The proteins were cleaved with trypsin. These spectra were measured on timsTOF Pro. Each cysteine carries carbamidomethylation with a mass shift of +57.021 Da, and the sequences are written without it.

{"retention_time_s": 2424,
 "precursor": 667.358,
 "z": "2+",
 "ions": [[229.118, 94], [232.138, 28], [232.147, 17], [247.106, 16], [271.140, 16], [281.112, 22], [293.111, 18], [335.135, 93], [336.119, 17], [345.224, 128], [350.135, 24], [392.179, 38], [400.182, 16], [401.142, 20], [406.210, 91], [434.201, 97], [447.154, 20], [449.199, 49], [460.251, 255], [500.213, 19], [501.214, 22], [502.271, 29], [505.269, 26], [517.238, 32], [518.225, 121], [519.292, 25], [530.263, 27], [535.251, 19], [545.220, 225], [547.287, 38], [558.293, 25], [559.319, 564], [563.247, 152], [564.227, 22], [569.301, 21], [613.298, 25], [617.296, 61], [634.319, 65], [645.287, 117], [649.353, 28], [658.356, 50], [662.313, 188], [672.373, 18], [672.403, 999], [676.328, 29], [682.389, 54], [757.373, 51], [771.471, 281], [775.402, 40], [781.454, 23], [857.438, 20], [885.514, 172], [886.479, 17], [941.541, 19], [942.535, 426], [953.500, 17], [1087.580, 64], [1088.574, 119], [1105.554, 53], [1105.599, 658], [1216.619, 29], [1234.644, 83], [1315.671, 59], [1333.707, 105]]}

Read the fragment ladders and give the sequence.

Precursor neutral mass is 1332.701 Da (m/z 667.358, charge state 2+).

y ions read from the C-terminal end; the starting point is water plus a proton (19.018):
y2 232.138: +213.120 = maybe G + R, or N + V; order not shown
y3 345.224: +113.086 = L/I
y4 460.251: +115.027 = D
y5 559.319: +99.068 = V
y6 672.403: +113.084 = L/I
y7 771.471: +99.068 = V
y8 885.514: +114.043 = N
y9 942.535: +57.021 = G
y10 1105.599: +163.064 = Y
y11 1234.644: +129.045 = E
From the last y ion up to MH+: 99.06 = V

The b ladder begins at 1.007 (a proton) and is read from the N-terminus:
b2 229.118: +228.111 = maybe D + L/I, or E + V, or M + P; order not shown
b3 392.179: +163.061 = Y
b4 449.199: +57.020 = G
b5 563.247: +114.048 = N
b6 662.313: +99.066 = V
b7 775.402: +113.089 = L/I

What the steps support is VEYGNVLVDL[213.120]; they leave the rest open. I and L are not distinguished.

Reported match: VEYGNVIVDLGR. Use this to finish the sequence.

213.120: GR, 213.123 by calculation
Whole peptide: calculated 1332.704 Da, measured 1332.701.

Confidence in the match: 0.99
Explained peaks:
229.118,b2
232.138,y2
271.140,int. GNV
293.111,int. EY
335.135,int. YGN
345.224,y3
350.135,int. EYG
392.179,b3
434.201,int. YGNV
449.199,b4
460.251,y4
535.251,a5
559.319,y5
563.247,b5
634.319,a6
645.287,b6-NH3
658.356,parent-H2O++
662.313,b6
672.403,y6
771.471,y7
775.402,b7
857.438,b8-NH3
885.514,y8
942.535,y9
1087.580,y10-H2O
1088.574,y10-NH3
1105.599,y10
1234.644,y11
1333.707,parent